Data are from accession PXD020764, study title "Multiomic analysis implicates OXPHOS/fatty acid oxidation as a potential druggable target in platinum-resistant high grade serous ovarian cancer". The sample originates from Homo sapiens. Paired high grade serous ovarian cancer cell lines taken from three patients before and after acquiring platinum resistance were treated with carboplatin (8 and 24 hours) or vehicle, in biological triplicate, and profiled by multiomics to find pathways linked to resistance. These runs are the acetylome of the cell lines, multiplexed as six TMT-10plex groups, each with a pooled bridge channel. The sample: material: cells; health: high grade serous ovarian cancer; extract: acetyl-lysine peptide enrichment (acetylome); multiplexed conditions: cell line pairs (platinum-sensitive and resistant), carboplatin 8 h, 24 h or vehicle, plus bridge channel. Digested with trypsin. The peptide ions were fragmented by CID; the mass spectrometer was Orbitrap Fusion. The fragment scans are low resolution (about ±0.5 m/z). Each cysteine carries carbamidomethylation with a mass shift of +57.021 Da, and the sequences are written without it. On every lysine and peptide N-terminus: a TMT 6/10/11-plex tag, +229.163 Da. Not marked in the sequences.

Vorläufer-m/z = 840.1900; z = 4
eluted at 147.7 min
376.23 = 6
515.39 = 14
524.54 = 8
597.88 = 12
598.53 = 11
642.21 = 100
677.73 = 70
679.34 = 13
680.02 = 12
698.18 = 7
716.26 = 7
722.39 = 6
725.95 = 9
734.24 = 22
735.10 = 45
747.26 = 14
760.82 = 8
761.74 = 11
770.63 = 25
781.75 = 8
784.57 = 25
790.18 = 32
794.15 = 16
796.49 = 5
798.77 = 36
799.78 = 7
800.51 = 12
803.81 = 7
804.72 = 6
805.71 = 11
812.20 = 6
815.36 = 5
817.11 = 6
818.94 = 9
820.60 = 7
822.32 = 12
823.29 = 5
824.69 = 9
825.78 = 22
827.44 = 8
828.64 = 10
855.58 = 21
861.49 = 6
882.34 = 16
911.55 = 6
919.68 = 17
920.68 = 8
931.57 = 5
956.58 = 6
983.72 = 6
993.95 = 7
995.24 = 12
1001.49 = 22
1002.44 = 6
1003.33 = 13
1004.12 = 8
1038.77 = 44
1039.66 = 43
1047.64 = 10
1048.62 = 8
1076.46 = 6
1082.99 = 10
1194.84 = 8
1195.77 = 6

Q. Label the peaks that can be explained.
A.
ion	m/z
y1 +K	376.23
y9++	642.21
y10++ +A	677.73
y12++ +QN	798.77
y14++ +EI	919.68
y15++ +Y	1001.49
y16++ +Y	1082.99
b6	861.49
b8 +SV	1047.64
b9 +F	1194.84
b12++ +YYE	825.78
b13++ +I	882.34
b15++ +QN	1003.33
b16++ +A	1038.77
b7-NH3	931.57
y4-H2O or b10++	679.34
b8 13C	1048.62
b9 13C	1195.77

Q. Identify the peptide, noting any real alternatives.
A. GLALNYSVFYYEIQNAPEQACHLAK
Match confidence: 0.99

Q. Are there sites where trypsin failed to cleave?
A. None.

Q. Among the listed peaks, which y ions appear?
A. y1, y9, y10, y12, y14, y15 and y16.